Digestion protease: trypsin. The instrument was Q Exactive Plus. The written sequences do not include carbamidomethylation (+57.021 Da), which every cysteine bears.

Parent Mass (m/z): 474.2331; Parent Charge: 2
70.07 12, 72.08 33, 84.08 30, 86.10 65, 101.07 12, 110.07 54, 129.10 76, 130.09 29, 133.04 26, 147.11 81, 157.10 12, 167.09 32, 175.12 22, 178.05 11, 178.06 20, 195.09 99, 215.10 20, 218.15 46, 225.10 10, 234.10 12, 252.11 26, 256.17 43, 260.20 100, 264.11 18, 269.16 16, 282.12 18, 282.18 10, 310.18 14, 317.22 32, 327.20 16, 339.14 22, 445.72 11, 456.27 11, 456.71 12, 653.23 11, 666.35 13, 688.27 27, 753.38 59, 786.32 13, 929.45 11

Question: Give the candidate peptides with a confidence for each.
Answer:
- GHSYNELK [near certain, 99%]

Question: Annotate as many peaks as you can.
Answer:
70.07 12 ?, 72.08 33 ?, 84.08 30 immonium K-NH3, 86.10 65 immonium L/I, 101.07 12 ?, 110.07 54 immonium H, 129.10 76 y1-H2O, 130.09 29 y1-NH3, 133.04 26 ?, 147.11 81 y1, 157.10 12 ?, 167.09 32 a2, 175.12 22 ?, 178.05 11 ?, 178.06 20 ?, 195.09 99 b2, 215.10 20 ?, 218.15 46 ?, 225.10 10 internal-HS, 234.10 12 ?, 252.11 26 ?, 256.17 43 ?, 260.20 100 y2, 264.11 18 b3-H2O, 269.16 16 ?, 282.12 18 b3, 282.18 10 ?, 310.18 14 ?, 317.22 32 ?, 327.20 16 ?, 339.14 22 ?, 445.72 11 y7++, 456.27 11 ?, 456.71 12 ?, 653.23 11 ?, 666.35 13 y5, 688.27 27 b6, 753.38 59 y6, 786.32 13 ?, 929.45 11 ?

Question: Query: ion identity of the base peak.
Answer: Peak at m/z 260.20, assigned y2: the last 2 residues (LK), charge 1+.

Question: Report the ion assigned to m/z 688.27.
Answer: m/z 688.27 is due to b6, that is, the first 6 residues (GHSYNE), charge 1+.

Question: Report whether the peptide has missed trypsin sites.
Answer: Missed cleavages: none.

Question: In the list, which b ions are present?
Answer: b2, b3 and b6.